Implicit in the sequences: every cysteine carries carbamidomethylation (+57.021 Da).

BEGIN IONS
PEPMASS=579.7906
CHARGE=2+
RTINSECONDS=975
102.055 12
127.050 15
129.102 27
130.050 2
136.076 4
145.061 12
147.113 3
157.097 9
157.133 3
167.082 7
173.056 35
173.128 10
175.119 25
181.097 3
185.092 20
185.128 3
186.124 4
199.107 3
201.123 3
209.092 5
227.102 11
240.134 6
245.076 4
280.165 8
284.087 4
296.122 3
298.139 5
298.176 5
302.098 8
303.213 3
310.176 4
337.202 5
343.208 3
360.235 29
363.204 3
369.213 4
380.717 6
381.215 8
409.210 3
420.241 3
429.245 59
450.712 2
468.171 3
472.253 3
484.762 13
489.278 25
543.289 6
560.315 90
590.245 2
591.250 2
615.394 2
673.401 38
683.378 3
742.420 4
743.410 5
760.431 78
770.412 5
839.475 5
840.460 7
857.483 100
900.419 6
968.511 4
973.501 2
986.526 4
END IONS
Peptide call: GDEPSIAEGKR
Est. probability: 99%
Other possibilities: n/a
Calculated mass: 1157.5677 Da; Mass error: -0.9 ppm; Share of listed intensity explained: 86%; Observed mass: 1157.567 Da; Order not fixed by the main ion series: G1-D2
Marked peaks:
mz,ion
175.12,y1
303.21,y2
360.24,y3
489.28,y4
560.32,y5
673.40,y6
337.20,y6++
760.43,y7
380.72,y7++
857.48,y8
429.25,y8++
986.53,y9
173.06,b2
302.10,b3
343.21,y3-NH3
472.25,y4-NH3
543.29,y5-NH3
742.42,y7-H2O
743.41,y7-NH3
839.48,y8-H2O
840.46,y8-NH3
420.24,y8-H2O++
968.51,y9-H2O
484.76,y9-H2O++
284.09,b3-H2O
468.17,b5-H2O
145.06,a2
157.10,int PS-CO
157.13,int IA-CO
167.08,int PS-H2O
173.13,int SI-CO
185.09,int PS
185.13,int IA
186.12,int GK
199.11,int EP-CO
201.12,int SI
209.09,int EP-H2O
227.10,int EP
245.08,int DE
280.17,int PSI-H2O
298.18,int PSI
369.21,int PSIA
102.06,immonium E

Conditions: Ion dissociation was performed by HCD. No biological sample was used; the peptides were synthesised.